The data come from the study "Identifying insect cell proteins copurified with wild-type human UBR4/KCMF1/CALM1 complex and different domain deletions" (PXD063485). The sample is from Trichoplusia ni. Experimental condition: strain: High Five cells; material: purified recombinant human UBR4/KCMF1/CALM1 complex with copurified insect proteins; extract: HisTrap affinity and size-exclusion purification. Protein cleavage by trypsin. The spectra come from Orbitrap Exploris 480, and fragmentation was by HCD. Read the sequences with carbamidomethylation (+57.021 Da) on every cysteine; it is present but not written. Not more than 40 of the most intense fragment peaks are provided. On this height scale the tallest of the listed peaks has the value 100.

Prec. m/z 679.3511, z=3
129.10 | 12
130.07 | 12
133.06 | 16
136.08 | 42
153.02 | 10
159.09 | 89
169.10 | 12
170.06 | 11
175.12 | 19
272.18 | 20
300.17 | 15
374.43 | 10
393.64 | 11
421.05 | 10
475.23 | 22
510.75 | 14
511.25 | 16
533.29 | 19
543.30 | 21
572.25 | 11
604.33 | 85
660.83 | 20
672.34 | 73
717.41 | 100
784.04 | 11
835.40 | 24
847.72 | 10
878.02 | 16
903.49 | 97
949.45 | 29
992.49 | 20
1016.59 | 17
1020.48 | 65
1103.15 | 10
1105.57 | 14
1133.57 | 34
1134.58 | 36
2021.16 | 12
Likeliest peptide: RAESVEYNALWLANMLR (0.99)
Mods: none
Monoisotopic mass: 2035.0309 Da
Cleavages seen: 10 of 16
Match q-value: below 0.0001
Protein: Unconventional myosin-Va isoform X1 (LOC113499869, A0A7E5W6V9)
Peak identities: imm Y 136.08; imm W 159.09; y1 175.12; LW-CO internal 272.18; LW internal 300.17; b8²⁺ 475.23; b9²⁺ 510.75; b9²⁺ M+1 511.25; y4 533.29; b5 543.30; y5 604.33; b6 672.34; y6 717.41; b7 835.40; y7 903.49; b8 949.45; a9 992.49; y8 1016.59; b9 1020.48; a10 1105.57; b10 1133.57; b10 M+1 1134.58